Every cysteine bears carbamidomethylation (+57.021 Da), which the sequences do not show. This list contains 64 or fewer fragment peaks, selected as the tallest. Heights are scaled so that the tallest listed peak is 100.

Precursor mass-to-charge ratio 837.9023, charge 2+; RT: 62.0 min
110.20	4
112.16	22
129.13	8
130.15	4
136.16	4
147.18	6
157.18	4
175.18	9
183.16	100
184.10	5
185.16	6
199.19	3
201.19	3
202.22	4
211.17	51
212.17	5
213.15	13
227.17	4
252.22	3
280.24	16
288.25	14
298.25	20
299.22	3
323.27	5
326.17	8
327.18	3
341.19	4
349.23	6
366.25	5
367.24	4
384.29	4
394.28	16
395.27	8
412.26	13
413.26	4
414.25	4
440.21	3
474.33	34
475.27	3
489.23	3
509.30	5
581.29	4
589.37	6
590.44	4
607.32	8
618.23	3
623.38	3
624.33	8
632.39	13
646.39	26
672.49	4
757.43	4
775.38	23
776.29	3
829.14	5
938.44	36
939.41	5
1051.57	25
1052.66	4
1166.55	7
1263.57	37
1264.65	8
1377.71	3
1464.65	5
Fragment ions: 175.18 = y1 +R | 288.25 = y2 +L | 474.33 = y4 +GE | 589.37 = y5 +D | 646.39 = y6 +G | 775.38 = y7 +E | 938.44 = y8 +Y | 1051.57 = y9 +L | 1166.55 = y10 +D | 1263.57 = y11 +P | 632.39 = y11^2+ | 1377.71 = y12 +N | 1464.65 = y13 +S | 211.17 = b2 +[+26.0157]-AL | 298.25 = b3 +S | 412.26 = b4 +N | 509.30 = b5 +P | 624.33 = b6 +D | 157.18 = y1-18 | 757.43 = y7-18 | 280.24 = b3-18 | 394.28 = b4-18 | 607.32 = b6-17 | 183.16 = a2 | 384.29 = a4 | 136.16 = imm Y | 413.26 = b4 M+1 | 475.27 = y4 M+1 | 776.29 = y7 M+1 | 939.41 = y8 M+1 | 1052.66 = y9 M+1 | 1264.65 = y11 M+1
Likeliest peptide: [+26.0157]-ALSNPDLYEGDGELR (prob. 85%); another sequence or form (prob. 15%)
Theoretical neutral mass: 1673.7897 Da
Matched intensity: 76%
Measured neutral mass: 1673.790 Da
Stretches of unproven order: A1-L2, G12-E13

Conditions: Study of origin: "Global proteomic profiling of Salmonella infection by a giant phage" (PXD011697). Cleavage enzyme: trypsin. Recorded on Orbitrap Fusion Lumos. MS2 resolution: low (0.5 m/z tolerance).